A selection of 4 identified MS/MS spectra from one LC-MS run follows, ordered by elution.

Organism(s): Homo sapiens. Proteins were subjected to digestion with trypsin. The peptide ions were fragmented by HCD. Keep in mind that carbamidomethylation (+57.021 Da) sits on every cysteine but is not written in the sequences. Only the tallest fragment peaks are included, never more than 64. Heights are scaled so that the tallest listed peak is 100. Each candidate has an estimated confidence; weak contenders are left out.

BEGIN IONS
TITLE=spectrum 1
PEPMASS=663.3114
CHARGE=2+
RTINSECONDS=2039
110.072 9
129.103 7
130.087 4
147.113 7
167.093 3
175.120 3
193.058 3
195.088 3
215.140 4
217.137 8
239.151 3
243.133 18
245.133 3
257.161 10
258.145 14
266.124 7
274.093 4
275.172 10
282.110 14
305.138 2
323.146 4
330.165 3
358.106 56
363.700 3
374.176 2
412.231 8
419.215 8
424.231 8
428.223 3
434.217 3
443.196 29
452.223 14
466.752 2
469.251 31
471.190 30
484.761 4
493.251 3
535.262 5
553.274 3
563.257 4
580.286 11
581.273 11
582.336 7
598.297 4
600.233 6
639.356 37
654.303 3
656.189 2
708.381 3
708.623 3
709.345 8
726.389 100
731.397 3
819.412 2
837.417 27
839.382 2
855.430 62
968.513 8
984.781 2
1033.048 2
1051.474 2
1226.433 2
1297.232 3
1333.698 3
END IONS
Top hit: [Gln->pyro-Glu]-QDMLESGLGHQK [firm]
Share of listed intensity explained: 82%; Backbone bonds with an ion: 9 of 11; Protein match: Nesprin-4 (SYNE4, Q8N205); Precursor neutral mass: 1324.608 Da
Labelled peaks:
  110.072 immonium H
  129.103 y1-H2O
  130.087 y1-NH3
  147.113 y1
  167.093 int(GH-CO)
  195.088 int(GH)
  215.140 int(LE-CO)
  217.137 int(ML-CO)
  243.133 int(LE)
  245.133 int(ML)
  257.161 y2-H2O
  258.145 y2-NH3
  266.124 int(HQ)
  275.172 y2
  323.146 int(GHQ)
  330.165 int(LES)
  358.106 b3
  363.700 y7(2+)
  374.176 int(MLE)
  412.231 y3
  419.215 y8-H2O(2+)
  428.223 y8(2+)
  443.196 a4
  452.223 y4-NH3
  469.251 y4
  471.190 b4
  484.761 y9(2+)
  582.336 y5
  600.233 b5
  639.356 y6
  654.303 prec-H2O(2+)
  708.381 y7-H2O
  726.389 y7
  837.417 y8-H2O
  855.430 y8
  968.513 y9

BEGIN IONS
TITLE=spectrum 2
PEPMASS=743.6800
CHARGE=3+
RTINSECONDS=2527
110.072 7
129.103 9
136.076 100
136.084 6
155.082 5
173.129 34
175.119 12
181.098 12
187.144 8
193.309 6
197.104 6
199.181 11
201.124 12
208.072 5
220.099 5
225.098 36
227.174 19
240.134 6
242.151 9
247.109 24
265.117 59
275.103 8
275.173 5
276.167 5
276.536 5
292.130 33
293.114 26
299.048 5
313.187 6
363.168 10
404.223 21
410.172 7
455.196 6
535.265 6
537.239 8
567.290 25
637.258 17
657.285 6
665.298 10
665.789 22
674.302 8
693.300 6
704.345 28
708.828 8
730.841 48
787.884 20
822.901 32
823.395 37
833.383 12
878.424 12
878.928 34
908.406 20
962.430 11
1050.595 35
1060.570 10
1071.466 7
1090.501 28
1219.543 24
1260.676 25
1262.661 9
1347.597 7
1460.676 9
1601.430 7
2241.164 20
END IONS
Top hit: EYYQALLQEQEEHYQTR as its M+1 isotope [good]
Share of listed intensity explained: 65%; Backbone bonds with an ion: 13 of 16; Protein match: Chondroitin sulfate N-acetylgalactosaminyltransferase 2 (CSGALNACT2, Q8N6G5); Precursor neutral mass: 2228.018 Da (M+1 peak)
Labelled peaks:
  110.072 immonium H
  136.076 immonium Y
  175.119 y1
  199.181 int(LL-CO)
  227.174 int(LL)
  242.151 int(LQ)
  265.117 a2
  275.103 b2-H2O
  276.167 y2
  292.130 int(YQ)
  293.114 b2
  313.187 int(QAL)
  363.168 int(YQA)
  404.223 y3
  455.196 int(YYQ)
  537.239 y8-NH3(2+)
  567.290 y4
  637.258 b5-H2O
  665.298 y10-H2O(2+)
  665.789 y10-NH3(2+)
  674.302 y10(2+)
  704.345 y5
  730.841 y11(2+)
  822.901 y13(2+)
  823.395 y13(2+) M+1
  833.383 y6
  878.424 y14-NH3(2+)
  878.928 y14-NH3(2+) M+1
  962.430 y7
  1090.501 y8
  1219.543 y9
  1347.597 y10
  1460.676 y11

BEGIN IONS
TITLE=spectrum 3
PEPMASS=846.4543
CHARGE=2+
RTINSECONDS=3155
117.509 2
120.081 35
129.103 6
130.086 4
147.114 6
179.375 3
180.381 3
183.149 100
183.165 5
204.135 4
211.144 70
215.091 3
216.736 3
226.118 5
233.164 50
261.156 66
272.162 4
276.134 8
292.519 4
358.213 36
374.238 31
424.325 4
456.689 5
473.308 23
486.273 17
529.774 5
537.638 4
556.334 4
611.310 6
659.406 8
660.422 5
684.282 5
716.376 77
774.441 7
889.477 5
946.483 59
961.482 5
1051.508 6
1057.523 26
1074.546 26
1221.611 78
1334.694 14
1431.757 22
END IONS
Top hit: FIPIFQGDDSVVIGGK [firm]
Share of listed intensity explained: 91%; Backbone bonds with an ion: 13 of 15; Protein match: Kinesin heavy chain isoform 5A (KIF5A, Q12840); Precursor neutral mass: 1690.894 Da
Labelled peaks:
  120.081 immonium F
  129.103 y1-H2O
  130.086 y1-NH3
  147.114 y1
  183.149 int(IP-CO)
  204.135 y2
  211.144 int(IP)
  233.164 a2
  261.156 b2
  276.134 int(FQ)
  358.213 b3
  374.238 y4
  473.308 y5
  486.273 int(PIFQ)
  611.310 y12(2+)
  659.406 y7
  716.376 y14(2+)
  774.441 y8
  889.477 y9
  946.483 y10
  1057.523 y11-NH3
  1074.546 y11
  1221.611 y12
  1334.694 y13
  1431.757 b13

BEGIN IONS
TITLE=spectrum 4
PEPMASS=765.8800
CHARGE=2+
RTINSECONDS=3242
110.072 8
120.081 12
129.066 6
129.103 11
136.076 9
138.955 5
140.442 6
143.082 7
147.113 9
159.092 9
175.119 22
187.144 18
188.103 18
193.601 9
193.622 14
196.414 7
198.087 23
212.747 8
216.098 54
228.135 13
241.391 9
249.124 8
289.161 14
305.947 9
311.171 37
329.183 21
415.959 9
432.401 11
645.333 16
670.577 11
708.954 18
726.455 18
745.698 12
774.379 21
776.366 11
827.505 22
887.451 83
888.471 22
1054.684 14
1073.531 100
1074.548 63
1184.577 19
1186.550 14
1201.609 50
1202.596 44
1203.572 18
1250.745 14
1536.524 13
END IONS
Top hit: NTIQ[Deamidated]WLENELNR [good] / NTIQWLENELNR as its M+1 isotope [speculative]
Share of listed intensity explained: 51%; Backbone bonds with an ion: 8 of 11; Protein match: Kinesin-1 heavy chain (KIF5B, P33176); Precursor neutral mass: 1529.745 Da
Labelled peaks (top candidate):
  159.092 immonium W
  175.119 y1
  188.103 a2
  198.087 b2-H2O
  216.098 b2
  228.135 int(LN)
  289.161 y2
  311.171 b3-H2O
  329.183 b3
  645.333 y5
  774.379 y6
  887.451 y7
  1073.531 y8
  1184.577 y9-H2O
  1202.596 y9